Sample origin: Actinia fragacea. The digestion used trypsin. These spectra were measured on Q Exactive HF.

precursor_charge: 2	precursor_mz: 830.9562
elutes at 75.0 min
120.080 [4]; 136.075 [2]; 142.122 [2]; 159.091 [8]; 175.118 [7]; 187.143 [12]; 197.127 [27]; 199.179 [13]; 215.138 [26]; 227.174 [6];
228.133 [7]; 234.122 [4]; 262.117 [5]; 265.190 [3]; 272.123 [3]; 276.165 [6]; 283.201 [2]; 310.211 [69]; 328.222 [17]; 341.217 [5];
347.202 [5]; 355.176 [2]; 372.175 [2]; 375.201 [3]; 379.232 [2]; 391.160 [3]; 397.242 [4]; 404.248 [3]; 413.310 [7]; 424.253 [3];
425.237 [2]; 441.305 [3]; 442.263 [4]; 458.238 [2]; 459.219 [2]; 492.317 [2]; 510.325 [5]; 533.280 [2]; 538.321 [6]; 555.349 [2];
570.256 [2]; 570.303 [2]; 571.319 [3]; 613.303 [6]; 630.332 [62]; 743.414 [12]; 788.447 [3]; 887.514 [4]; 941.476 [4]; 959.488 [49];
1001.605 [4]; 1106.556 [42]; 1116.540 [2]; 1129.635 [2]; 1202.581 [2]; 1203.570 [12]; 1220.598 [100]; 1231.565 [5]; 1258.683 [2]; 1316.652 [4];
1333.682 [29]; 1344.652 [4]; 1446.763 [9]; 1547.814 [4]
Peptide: ITLINFESLPWATR [0.99]
Modified residues: none | Formula: C78H121N19O21 | Calculated monoisotopic mass: 1659.8984 Da | Error: -0.4 ppm | Cleavages seen: 12 of 13
Interpreted peaks: 1220.598: y(10) | 310.211: b(3)-H2O | 630.332: y(5) | 959.488: y(8) | 1106.556: y(9) | 1333.682: y(11) | 197.127: b(2)-H2O | 215.138: b(2) | 328.222: b(3) | 199.179: int. LI-CO | 187.143: a(2) | 743.414: y(6) | 1203.570: y(10)-NH3 | 1446.763: y(12) | 159.091: immonium W | 175.118: y(1) | 413.310: a(4) | 228.133: int. IN | 613.303: y(5)-NH3 | 276.165: y(2) | 538.321: b(5)-NH3 | 227.174: int. LI | 347.202: y(3) | 341.217: int. LIN | 262.117: int. NF | 442.263: int. TLIN | 120.080: immonium F | 234.122: int. NF-CO | 1316.652: y(11)-NH3 | 941.476: y(8)-H2O | 1547.814: y(13) | 375.201: int. INF | 391.160: int. NFE | 441.305: b(4) | 533.280: y(4) | 555.349: b(5) | 1202.581: y(10)-H2O | 355.176: int. PWA